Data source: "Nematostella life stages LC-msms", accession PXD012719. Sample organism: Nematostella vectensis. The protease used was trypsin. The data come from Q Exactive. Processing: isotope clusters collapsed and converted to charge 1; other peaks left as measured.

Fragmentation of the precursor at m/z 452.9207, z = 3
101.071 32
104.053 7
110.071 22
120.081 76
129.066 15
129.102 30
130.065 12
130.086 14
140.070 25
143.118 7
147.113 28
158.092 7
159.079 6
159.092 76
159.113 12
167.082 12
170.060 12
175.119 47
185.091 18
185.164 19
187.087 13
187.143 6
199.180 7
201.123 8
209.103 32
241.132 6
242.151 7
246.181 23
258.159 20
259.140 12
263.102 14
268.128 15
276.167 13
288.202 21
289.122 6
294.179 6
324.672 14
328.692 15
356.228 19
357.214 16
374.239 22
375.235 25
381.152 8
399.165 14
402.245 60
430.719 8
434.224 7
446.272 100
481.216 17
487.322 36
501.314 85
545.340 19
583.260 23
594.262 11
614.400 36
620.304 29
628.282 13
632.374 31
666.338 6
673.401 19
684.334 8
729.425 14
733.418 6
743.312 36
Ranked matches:
- GAPSTPLTSVAVTR: near certain, 99%
Formula: C58H101N17O20
Precursor error: -0.4 ppm
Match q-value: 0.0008
Measured neutral mass: 1355.740 Da
Interpreted peaks:
y1: 175.119
y2: 276.167
y3: 375.235
y4: 446.272
y5: 545.340
y6: 632.374
y7: 733.418
b2: 129.066
y1-NH3: 158.092
y2-H2O: 258.159
y2-NH3: 259.140
a2: 101.071
int(SVAV): 357.214